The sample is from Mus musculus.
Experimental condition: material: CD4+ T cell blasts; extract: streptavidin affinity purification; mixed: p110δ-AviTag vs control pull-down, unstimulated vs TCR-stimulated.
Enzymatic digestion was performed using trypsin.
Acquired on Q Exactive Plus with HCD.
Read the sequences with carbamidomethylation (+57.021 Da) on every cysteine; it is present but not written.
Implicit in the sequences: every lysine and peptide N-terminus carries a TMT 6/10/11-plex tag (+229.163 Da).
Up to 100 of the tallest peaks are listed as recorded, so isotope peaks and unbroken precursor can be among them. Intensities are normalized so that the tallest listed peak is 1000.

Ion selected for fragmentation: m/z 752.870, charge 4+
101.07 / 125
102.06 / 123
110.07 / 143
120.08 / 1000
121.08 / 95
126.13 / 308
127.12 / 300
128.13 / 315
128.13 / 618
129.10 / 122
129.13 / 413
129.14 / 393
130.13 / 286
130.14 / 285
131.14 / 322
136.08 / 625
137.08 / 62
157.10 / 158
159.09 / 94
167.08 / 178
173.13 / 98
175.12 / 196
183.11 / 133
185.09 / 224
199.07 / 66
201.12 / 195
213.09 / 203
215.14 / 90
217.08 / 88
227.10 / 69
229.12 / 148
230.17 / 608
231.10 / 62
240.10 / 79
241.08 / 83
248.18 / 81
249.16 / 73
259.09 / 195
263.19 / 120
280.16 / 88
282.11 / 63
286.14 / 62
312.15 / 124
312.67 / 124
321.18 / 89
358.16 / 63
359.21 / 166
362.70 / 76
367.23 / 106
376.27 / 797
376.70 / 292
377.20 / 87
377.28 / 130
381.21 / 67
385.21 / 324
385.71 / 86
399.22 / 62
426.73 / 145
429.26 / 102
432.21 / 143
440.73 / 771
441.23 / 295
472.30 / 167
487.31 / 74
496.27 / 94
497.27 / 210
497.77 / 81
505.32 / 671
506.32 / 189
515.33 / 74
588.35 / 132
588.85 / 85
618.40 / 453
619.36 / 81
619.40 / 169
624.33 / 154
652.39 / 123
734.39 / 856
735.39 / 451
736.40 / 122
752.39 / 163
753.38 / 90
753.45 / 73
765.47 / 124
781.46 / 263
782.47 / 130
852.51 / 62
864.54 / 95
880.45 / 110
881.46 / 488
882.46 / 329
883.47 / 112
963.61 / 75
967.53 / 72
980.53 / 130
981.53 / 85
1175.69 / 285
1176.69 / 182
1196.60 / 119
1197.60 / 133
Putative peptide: ELFDFVTDPSITADNM[+15.9949]DAYLEK
Confidence: 99%
Also possible: n/a
Formula: C129[13C]8H208N26[15N]2O45S | Explained intensity: 59% | Bond coverage: 12 of 21 | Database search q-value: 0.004 | Protein: Serine/threonine-protein kinase RIO1 (Riok1, Q922Q2) | Position in protein: 379-400 | Order taken from the database: T7-D8, P9-M16, D17-A18
Interpreted peaks:
E immonium: 102.06
F immonium: 120.08
F immonium M+1: 121.08
reporter: 126.13
reporter: 127.12
reporter: 128.13
reporter: 128.13
reporter: 129.13
reporter: 129.14
reporter: 130.13
reporter: 130.14
reporter: 131.14
Y immonium: 136.08
Y immonium M+1: 137.08
intact tag: 230.17
b1: 359.21
y1: 376.27
y1 M+1: 377.28
internal-PSIT: 399.22
b2: 472.30
y2-H2O: 487.31
y2: 505.32
y2 M+1: 506.32
y3: 618.40
b3: 619.36
y3 M+1: 619.40
b4: 734.39
b4 M+1: 735.39
b4 M+2: 736.40
y4: 781.46
y4 M+1: 782.47
b5: 881.46
b5 M+1: 882.46
b5 M+2: 883.47
y6: 967.53
b6: 980.53
b6 M+1: 981.53
b8: 1196.60
b8 M+1: 1197.60